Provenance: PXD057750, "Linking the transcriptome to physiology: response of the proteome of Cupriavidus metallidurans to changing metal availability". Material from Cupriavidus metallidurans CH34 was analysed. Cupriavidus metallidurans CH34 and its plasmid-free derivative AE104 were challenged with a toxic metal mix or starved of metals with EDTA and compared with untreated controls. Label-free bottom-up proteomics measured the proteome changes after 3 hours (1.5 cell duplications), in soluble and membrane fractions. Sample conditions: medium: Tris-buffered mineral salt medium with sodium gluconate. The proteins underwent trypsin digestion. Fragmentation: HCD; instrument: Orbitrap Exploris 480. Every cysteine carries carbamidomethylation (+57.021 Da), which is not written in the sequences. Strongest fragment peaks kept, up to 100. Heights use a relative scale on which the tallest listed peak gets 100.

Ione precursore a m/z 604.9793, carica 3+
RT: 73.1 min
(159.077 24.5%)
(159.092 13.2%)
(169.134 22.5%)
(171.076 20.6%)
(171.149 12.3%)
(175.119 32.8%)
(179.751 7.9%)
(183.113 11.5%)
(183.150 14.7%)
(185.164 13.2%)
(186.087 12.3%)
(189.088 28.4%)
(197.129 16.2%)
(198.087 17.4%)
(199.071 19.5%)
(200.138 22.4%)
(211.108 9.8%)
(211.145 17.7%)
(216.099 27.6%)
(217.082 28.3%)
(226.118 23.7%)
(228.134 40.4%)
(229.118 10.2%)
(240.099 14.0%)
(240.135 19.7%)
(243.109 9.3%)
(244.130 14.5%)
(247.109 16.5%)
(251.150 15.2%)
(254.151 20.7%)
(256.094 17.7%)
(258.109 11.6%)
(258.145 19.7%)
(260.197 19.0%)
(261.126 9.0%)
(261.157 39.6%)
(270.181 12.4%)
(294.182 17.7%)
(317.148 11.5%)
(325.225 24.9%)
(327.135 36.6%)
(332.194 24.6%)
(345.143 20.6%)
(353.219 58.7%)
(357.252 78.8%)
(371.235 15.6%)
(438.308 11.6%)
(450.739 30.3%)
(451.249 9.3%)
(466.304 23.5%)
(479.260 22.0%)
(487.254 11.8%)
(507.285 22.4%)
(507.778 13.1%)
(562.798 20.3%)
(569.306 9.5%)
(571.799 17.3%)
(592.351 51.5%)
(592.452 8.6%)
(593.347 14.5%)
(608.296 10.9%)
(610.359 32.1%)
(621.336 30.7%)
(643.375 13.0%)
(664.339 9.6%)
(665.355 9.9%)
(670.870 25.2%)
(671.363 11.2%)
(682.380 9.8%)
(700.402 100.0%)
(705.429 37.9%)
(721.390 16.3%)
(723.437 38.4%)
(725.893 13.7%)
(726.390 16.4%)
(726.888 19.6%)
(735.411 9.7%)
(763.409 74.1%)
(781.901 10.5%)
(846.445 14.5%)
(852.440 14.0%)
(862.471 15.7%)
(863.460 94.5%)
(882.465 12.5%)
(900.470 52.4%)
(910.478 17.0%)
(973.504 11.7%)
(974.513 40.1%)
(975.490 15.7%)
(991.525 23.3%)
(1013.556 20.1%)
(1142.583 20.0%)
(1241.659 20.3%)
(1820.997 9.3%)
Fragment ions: y(2) 261.157, y(3) 332.194, y(4) 479.260, y(4)²⁺ 240.135, y(5) 592.351, y(7) 763.409, y(8) 900.470, y(8)²⁺ 450.739, y(9) 1013.556, y(9)²⁺ 507.285, y(10) 1142.583, y(10)²⁺ 571.799, y(11) 1241.659, y(11)²⁺ 621.336, y(12)²⁺ 670.870, b(3) 216.099, b(4) 345.143, y(2)-NH3 244.130, y(10)-H2O²⁺ 562.798, y(13)-H2O²⁺ 725.893, y(13)-NH3²⁺ 726.390, b(3)-H2O 198.087, b(4)-H2O 327.135, a(4) 317.148, y(13)-NH3²⁺ iso1 726.888
Candidate: AGSEQVVELHGNLFANK 0.99
Mods: none | Chemical formula: C79H125N23O26 | Precursor mass error: -0.3 ppm | Matched intensity: 32% | Backbone bonds with an ion: 12 of 16 | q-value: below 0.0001 | Taxon: Cupriavidus metallidurans | Observed mass: 1811.916 Da | Residues whose order the peaks leave open: A1-S3, G11-N12, N16-K17